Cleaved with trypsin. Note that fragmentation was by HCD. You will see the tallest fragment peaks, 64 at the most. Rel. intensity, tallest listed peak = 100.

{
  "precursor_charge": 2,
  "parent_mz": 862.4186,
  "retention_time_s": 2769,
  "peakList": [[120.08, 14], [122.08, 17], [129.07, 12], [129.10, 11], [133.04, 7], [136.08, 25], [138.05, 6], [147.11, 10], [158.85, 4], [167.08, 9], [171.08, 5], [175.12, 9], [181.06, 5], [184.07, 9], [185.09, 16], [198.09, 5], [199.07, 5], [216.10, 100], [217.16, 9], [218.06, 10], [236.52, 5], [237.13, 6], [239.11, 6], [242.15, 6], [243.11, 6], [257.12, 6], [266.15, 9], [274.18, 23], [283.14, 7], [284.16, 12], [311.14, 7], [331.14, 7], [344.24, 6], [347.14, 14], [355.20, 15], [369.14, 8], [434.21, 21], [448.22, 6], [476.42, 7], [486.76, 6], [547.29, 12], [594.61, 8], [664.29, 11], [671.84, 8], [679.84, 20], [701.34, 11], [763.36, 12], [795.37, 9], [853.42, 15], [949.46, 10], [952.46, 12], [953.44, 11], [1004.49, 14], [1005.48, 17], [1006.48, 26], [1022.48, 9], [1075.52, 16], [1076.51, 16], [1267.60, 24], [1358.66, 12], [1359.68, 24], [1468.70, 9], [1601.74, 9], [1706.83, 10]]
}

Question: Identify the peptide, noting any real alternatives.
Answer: QQSINFGSVVTDSEGR 0.99

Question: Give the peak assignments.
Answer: imm(F) = 120.08 | y1 = 175.12 | b2-H2O = 239.11 | b2 = 257.12 | y4 = 448.22 | y6 = 664.29 | y7 = 763.36 | precursor-H2O^2+ = 853.42 | y9 = 949.46 | y10 = 1006.48 | y12 = 1267.60

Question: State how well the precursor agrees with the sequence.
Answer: The m/z calculates to 862.4159, so the error is +3.1 ppm.

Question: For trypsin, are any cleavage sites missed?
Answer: No.